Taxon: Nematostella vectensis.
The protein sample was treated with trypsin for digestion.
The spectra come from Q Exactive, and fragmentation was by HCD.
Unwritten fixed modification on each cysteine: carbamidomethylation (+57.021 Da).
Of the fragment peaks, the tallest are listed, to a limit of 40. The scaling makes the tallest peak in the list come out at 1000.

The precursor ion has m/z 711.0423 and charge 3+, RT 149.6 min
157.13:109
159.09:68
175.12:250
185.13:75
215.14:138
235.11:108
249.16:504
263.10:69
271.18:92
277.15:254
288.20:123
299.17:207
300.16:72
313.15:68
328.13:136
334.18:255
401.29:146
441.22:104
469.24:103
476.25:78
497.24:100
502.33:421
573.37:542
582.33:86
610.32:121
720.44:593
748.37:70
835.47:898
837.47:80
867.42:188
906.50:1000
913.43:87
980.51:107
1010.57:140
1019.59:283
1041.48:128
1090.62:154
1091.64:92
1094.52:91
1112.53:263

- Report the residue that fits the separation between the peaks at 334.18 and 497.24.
  Here the gap is 163.06, a match for tyrosine (Y) with its residue mass of 163.06.

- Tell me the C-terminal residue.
  The residue is arginine (R).

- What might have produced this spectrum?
  YLGYLSSEQALADFATLIR (firm, 99%)

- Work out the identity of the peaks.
  175.12 y1, 288.20 y2, 401.29 y3, 502.33 y4, 573.37 y5, 720.44 y6, 835.47 y7, 906.50 y8, 1019.59 y9, 1090.62 y10, 277.15 b2, 334.18 b3, 497.24 b4, 610.32 b5, 913.43 b8, 1041.48 b9, 1112.53 b10, 271.18 y2-NH3, 1094.52 b10-H2O, 249.16 a2, 469.24 a4, 582.33 a5, 157.13 int AL-CO, 185.13 int AL, 215.14 int TL, 235.11 int DF-CO, 263.10 int DF, 300.16 int LAD

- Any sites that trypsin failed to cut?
  Zero missed sites.

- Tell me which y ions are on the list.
  y1, y2, y3, y4, y5, y6, y7, y8, y9 and y10.

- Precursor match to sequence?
  The mass error is +2.5 ppm, as the calculated m/z is 711.0405.

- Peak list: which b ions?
  b2, b3, b4, b5, b8, b9 and b10.